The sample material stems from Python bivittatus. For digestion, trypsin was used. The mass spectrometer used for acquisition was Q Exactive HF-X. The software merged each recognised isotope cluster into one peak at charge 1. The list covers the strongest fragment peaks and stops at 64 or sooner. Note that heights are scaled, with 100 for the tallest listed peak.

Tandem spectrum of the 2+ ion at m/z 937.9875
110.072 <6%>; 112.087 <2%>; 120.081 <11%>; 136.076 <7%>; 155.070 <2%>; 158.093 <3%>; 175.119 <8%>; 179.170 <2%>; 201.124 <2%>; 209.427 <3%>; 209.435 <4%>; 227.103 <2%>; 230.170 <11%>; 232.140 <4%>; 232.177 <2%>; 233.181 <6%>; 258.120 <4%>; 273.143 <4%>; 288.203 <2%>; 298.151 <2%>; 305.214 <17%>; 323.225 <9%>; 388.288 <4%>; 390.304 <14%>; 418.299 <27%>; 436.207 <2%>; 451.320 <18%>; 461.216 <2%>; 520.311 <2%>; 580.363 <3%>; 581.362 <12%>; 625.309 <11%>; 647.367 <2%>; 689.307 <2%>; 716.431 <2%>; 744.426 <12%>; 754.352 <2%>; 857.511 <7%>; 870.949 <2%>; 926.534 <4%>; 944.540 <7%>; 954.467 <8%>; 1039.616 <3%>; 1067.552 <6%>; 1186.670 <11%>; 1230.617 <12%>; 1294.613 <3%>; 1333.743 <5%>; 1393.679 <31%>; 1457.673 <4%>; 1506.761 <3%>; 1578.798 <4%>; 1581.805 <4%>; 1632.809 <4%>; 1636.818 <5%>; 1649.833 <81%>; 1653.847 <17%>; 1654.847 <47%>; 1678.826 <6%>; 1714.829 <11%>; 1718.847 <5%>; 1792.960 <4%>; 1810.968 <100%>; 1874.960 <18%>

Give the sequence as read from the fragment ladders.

Taking the precursor at m/z 937.9875 with its charge of 2+, we get a neutral mass of 1873.960 Da.

y series (read from the C-terminus; start 19.018, water plus a proton):
y1 175.119: +156.101 = R
y2 232.140: +57.021 = G
y? 689.307: +457.167 = a gap, left open
y? 1294.613: +605.306 = a gap, left open
y? 1457.673: +163.060 = Y
Beyond the last y ion, up to the whole peptide (MH+): 417.29 = L/I with the terminal +304.21

b series, N-terminal residue first, counted from a proton (1.007):
b1 418.299: +417.292 = L/I with the terminal +304.21
b2 581.362: +163.063 = Y
b3 744.426: +163.064 = Y
b4 857.511: +113.085 = L/I
b5 944.540: +87.029 = S
b7 1186.670: +242.130 = a gap that may be E + L/I (this step gives no order)
b8 1333.743: +147.073 = F

Across the two ladders, b 1333.743 to the complement of y 232.140: 310.09 = a gap that may be M(+15.99) + Y (this step gives no order)

What the steps support is [TMTpro]-LYYLS[242.130]F[310.09]GR; they leave the rest open. Any L could be I.

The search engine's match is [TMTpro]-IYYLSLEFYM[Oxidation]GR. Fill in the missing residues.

242.130: LE, 242.127 by calculation
310.09: YM[Oxidation], 310.099 by calculation
Total: 1873.961 Da calculated, 1873.960 Da from the precursor.

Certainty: 99%
Marked peaks: 1393.68 (y11-CH4SO); 418.30 (b1); 1874.96 (prec); 305.21 (tag ion); 390.30 (a1); 581.36 (b2); 744.43 (b3); 1230.62 (y10-CH4SO); 120.08 (F immonium); 1186.67 (b7); 625.31 (y5-CH4SO); 175.12 (y1); 954.47 (y8-CH4SO); 944.54 (b5); 857.51 (b4); 136.08 (Y immonium); 1067.55 (y9-CH4SO); 1333.74 (b8); 1457.67 (y11); 232.14 (y2); 926.53 (b5-H2O); 1294.61 (y10); 158.09 (y1-NH3); 1039.62 (b6-H2O); 754.35 (y6-CH4SO); 689.31 (y5); 716.43 (a3); 112.09 (R-NH3 immonium)